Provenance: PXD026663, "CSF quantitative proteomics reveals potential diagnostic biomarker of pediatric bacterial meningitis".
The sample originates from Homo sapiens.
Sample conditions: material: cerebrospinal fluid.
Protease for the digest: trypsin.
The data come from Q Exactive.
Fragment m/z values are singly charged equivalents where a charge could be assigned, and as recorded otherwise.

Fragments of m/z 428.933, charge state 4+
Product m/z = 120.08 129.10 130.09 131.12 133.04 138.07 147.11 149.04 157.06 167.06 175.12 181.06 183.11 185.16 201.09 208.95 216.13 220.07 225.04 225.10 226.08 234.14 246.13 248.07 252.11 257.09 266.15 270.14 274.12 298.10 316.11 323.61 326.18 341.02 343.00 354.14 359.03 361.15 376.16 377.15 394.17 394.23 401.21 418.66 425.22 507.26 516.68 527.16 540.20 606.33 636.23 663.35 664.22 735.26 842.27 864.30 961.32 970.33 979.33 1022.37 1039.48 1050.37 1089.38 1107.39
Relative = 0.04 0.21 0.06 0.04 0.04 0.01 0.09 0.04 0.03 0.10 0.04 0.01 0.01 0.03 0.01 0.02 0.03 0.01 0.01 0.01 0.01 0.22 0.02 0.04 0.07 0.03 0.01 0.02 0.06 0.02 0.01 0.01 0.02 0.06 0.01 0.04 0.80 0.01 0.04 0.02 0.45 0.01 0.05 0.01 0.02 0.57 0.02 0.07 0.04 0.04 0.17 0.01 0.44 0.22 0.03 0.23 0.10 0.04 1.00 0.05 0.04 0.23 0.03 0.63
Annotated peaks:
ion	m/z
y1 +K	147.11
y2 +S	234.14
y3 +C(+57.02)	394.17
y4 +I	507.26
y5 +V	606.33
y6 +G	663.35
b2 +HN	252.11
b4 +C(+57.02)D	527.16
b5 +H	664.22
b6 +A	735.26
b7 +E	864.30
b8 +D	979.33
b9 +A	1050.37
b10 +G	1107.39
y1-H2O	129.10
y1-NH3	130.09
y2-H2O	216.13
y3-H2O	376.16
y3-NH3	377.15
b5-H2O++	323.61
b8-H2O	961.32
b9-H2O++	516.68
b10-H2O	1089.38
a5	636.23
a9	1022.37
int AE	201.09
int C(+57.02)S-CO	220.07
int IC(+57.02)-CO	246.13
int C(+57.02)S	248.07
int IC(+57.02)	274.12
int AED-H2O	298.10
int AED	316.11
int IC(+57.02)S	361.15
imm. C(cam)	133.04
Leading candidate: HNC(+57.02)DHAEDAGVIC(+57.02)SK
Confidence in the match: 99%
Competing matches: nothing close
Modified residues: carbamidomethylation on C3 and carbamidomethylation on C13
Elemental formula: C67H105N23O26S2
Intensity explained: 76%
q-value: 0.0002